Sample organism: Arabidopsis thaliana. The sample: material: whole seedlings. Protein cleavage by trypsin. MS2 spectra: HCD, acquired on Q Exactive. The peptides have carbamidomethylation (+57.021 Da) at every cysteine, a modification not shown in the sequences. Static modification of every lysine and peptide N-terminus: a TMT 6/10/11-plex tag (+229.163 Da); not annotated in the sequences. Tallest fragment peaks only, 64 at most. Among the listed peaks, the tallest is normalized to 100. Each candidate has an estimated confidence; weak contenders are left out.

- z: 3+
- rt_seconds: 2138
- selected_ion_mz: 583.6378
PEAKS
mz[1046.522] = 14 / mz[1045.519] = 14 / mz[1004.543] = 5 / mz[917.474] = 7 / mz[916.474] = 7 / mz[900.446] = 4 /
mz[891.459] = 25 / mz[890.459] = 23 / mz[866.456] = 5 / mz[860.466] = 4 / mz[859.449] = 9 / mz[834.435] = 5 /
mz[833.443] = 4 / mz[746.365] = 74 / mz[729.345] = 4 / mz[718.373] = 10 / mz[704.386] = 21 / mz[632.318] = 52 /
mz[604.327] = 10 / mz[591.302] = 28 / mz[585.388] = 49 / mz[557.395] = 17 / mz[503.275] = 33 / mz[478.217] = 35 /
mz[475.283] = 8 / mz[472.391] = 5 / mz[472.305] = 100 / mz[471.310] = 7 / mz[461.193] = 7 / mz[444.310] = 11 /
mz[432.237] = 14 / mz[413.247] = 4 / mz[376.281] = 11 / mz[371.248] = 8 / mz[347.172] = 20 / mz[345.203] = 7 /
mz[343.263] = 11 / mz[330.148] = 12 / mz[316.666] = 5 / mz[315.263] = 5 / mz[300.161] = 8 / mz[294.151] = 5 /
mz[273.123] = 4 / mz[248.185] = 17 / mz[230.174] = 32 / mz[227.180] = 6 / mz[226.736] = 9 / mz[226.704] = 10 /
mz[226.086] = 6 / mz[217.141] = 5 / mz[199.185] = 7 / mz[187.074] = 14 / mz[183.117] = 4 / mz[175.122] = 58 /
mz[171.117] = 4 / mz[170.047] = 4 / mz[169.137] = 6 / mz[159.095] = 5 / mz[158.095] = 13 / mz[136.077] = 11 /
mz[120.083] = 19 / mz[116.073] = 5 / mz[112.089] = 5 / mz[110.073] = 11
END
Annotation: 175.122: y(1); 347.172: y(3); 478.217: y(4); 591.302: y(5); 704.386: y(6); 890.459: y(8); 345.203: b(1); 432.237: b(2); 503.275: b(3); 632.318: b(4); 746.365: b(5); 859.449: b(6); 916.474: b(7); 1045.519: b(8); 158.095: y(1)-NH3; 273.123: y(2)-NH3; 330.148: y(3)-NH3; 461.193: y(4)-NH3; 729.345: b(5)-NH3; 475.283: a(3); 604.327: a(4); 718.373: a(5); 171.117: int. LG; 187.074: int. GE; 199.185: int. LL-CO; 227.180: int. LL; 300.161: int. LGE; 413.247: int. LGEL; 112.089: R-NH3 immonium; 230.174: tag ion; 860.466: b(6) 13C; 891.459: y(8) 13C; 917.474: b(7) 13C; 1046.522: b(8) 13C
Top candidate: DSAENLGELLMGDR
Match probability: 99%
Modified residues: only the fixed ones
Formula: C69[13C]4H122N19[15N]O27S
Share of listed intensity explained: 62%
Bonds covered: 12 of 13
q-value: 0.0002
Order taken from the database: G12-D13